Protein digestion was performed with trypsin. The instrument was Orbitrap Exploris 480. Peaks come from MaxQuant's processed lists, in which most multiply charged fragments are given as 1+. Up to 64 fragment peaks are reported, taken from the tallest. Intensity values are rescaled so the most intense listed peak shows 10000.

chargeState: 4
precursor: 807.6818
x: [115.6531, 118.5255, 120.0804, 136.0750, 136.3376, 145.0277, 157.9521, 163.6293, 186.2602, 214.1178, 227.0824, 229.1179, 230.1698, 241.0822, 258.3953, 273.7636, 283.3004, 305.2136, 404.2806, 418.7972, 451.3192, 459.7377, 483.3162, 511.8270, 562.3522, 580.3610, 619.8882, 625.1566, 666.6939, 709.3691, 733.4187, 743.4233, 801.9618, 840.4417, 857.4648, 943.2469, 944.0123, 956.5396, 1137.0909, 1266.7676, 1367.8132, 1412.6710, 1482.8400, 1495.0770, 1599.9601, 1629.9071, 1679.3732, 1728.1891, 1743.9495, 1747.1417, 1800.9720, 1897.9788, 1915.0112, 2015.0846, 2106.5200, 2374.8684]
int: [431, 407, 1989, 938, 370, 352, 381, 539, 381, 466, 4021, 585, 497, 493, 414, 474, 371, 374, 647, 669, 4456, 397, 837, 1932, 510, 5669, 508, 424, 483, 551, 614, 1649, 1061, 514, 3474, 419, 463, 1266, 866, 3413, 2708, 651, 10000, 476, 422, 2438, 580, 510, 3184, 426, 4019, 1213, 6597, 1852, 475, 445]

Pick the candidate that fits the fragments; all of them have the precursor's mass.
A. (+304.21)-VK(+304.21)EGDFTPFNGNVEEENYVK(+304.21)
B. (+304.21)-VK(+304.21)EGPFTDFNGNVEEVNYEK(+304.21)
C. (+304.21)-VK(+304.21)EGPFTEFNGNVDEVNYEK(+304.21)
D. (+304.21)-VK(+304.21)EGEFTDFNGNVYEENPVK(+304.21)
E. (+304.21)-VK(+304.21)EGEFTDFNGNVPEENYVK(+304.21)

Answer B: (+304.21)-VK(+304.21)EGPFTDFNGNVEEVNYEK(+304.21).

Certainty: near certain
Explained peaks: 1482.8400 [b8+], 1915.0112 [b12+], 580.3610 [y2+], 451.3192 [y1+], 1800.9720 [b11+], 857.4648 [y4+], 1266.7676 [b6+], 1743.9495 [b10+], 1367.8132 [b7+], 1629.9071 [b9+], 120.0804 [imm. F], 511.8270 [b4++], 743.4233 [y3+], 956.5396 [y5+], 1897.9788 [b12-NH3+], 136.0750 [imm. Y], 483.3162 [b3++], 418.7972 [b2++], 404.2806 [b1+], 229.1179 [VE internal], 840.4417 [y4-NH3+], 562.3522 [y2-H2O+], 214.1178 [NV internal], 305.2136 [tag ion]